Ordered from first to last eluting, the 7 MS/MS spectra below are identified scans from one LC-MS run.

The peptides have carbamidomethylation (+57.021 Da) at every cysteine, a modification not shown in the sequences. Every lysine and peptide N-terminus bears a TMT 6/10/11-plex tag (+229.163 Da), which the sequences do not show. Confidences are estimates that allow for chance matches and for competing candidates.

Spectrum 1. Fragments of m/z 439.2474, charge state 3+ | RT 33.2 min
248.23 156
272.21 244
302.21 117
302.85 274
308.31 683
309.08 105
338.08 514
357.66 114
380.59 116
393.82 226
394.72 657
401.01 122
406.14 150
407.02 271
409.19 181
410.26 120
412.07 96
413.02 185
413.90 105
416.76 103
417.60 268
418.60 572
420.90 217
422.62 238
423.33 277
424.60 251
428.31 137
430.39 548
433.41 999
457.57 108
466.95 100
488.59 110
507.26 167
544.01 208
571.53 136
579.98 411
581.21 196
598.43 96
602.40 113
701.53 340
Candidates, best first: {"RNDVAEVQR": 0.95}
Elemental formula: C51[13C]4H95N18[15N]O18 | Protein's organism: Paratrimastix pyriformis
What each peak is: y(5) (602.40), y(6) (701.53), b(3)++ (308.31), b(4)++ (357.66), b(7)++ (507.26), b(8)++ (571.53), precursor-H2O+++ (433.41)

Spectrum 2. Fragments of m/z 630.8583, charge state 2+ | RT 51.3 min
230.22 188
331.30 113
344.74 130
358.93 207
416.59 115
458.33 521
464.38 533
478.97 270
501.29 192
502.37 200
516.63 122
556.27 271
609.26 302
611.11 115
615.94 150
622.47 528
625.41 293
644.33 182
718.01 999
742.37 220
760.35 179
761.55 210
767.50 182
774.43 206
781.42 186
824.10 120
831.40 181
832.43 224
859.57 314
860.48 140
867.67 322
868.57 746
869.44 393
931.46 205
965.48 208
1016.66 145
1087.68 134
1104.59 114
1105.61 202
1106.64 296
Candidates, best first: {"TAQTEALAAR": 0.90}
Elemental formula: C50[13C]4H94N15[15N]O18 | Protein's organism: Paratrimastix pyriformis
What each peak is: y(5) (501.29), y(8) (859.57), b(1) (331.30), b(5) (760.35), b(6) (831.40), b(5)-H2O (742.37), a(3) (502.37), y(8) iso1 (860.48)

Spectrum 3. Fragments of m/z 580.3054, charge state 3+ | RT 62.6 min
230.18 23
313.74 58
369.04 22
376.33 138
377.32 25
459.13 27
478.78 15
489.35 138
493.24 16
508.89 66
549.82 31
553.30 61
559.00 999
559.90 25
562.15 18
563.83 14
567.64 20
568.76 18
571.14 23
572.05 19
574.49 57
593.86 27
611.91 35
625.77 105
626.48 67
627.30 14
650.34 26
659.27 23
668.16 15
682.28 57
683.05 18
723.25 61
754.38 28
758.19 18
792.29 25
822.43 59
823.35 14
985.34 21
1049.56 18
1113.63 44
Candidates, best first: {"M[Oxidation]GCEVYQHLK": 0.99}
Elemental formula: C70[13C]8H125N17[15N]2O21S2 | Protein's organism: Paratrimastix pyriformis
What each peak is: y(1) (376.33), y(2) (489.35), y(3) (626.48), y(3)++ (313.74), y(4) (754.38), y(6)++ (508.89), b(4) (723.25), b(5) (822.43), b(6) (985.34), b(7) (1113.63), b(8)++ (625.77), precursor-H2O+++ (574.49), y(3) iso1 (627.30), b(5) iso1 (823.35)

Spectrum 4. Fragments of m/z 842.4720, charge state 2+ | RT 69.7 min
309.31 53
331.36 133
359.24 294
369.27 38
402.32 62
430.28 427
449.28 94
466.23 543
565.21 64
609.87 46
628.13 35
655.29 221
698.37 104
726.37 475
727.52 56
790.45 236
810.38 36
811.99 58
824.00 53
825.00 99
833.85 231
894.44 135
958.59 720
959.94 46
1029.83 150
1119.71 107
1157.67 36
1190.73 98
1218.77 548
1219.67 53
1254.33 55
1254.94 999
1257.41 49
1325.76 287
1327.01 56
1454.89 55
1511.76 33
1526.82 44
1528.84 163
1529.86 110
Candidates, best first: {"EAPQAPAPQVPPPR": 0.99}
Elemental formula: C73[13C]4H123N20[15N]O21 | Protein's organism: Paratrimastix pyriformis
What each peak is: y(3) (369.27), y(4) (466.23), y(5) (565.21), y(7) (790.45), y(9) (958.59), y(10) (1029.83), y(11) (1157.67), y(12) (1254.94), y(12)++ (628.13), y(13) (1325.76), b(1) (359.24), b(2) (430.28), b(4) (655.29), b(5) (726.37), b(7) (894.44), b(9) (1119.71), b(10) (1218.77), y(4)-NH3 (449.28), a(1) (331.36), a(2) (402.32), a(5) (698.37), a(10) (1190.73), b(5) iso1 (727.52), b(10) iso1 (1219.67)

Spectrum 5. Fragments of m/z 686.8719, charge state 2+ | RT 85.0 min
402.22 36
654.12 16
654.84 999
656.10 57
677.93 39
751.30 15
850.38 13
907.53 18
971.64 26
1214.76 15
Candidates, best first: {"GDYWVM[Oxidation]K": 0.90}
Elemental formula: C58[13C]8H99N11[15N]2O16S | Protein's organism: Paratrimastix pyriformis
What each peak is: y(5) (971.64), b(2) (402.22), b(4) (751.30), b(5) (850.38), precursor-H2O++ (677.93)

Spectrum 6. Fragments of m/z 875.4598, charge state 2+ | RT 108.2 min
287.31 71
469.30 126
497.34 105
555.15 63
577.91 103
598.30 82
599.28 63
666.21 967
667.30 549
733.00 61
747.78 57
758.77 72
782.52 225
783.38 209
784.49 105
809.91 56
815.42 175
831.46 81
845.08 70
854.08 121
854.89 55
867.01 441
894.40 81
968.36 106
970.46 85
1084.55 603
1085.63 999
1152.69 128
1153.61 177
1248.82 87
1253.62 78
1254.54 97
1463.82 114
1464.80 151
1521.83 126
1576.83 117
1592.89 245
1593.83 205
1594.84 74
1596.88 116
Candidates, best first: {"GPLTGQWDYSQLR": 0.90}
Elemental formula: C76[13C]4H121N20[15N]O23 | Protein's organism: Paratrimastix pyriformis
What each peak is: y(5) (666.21), y(9) (1152.69), y(10) (1253.62), y(12) (1463.82), b(1) (287.31), b(3) (497.34), b(4) (598.30), b(8) (1084.55), a(3) (469.30), y(5) iso1 (667.30)

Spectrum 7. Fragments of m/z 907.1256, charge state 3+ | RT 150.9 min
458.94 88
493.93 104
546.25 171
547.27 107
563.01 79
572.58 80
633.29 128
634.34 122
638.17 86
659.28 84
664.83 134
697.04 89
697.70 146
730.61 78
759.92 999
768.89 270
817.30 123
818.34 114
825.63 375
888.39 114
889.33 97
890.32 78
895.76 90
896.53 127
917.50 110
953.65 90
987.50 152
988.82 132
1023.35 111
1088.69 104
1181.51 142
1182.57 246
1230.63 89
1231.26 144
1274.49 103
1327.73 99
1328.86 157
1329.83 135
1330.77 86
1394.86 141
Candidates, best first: {"DLPCSIASSMTPDQVASALGNLSR": 0.90}
Elemental formula: C110[13C]4H192N31[15N]O40S2 | Protein's organism: Paratrimastix pyriformis
What each peak is: y(5) (546.25), y(6) (659.28), y(7) (730.61), y(8) (817.30), y(9) (888.39), y(10) (987.50), y(12) (1230.63), y(13) (1327.73), y(13)++ (664.83)

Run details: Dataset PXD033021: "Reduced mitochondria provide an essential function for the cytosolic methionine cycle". Organism of origin: Paratrimastix pyriformis. Experimental condition: material: cells; tmt channels: differential centrifugation subcellular fractions (LOPIT). Enzyme: trypsin. MS instrument: Orbitrap Fusion | fragmentation: CID. Fragment m/z values are accurate only to about 0.5.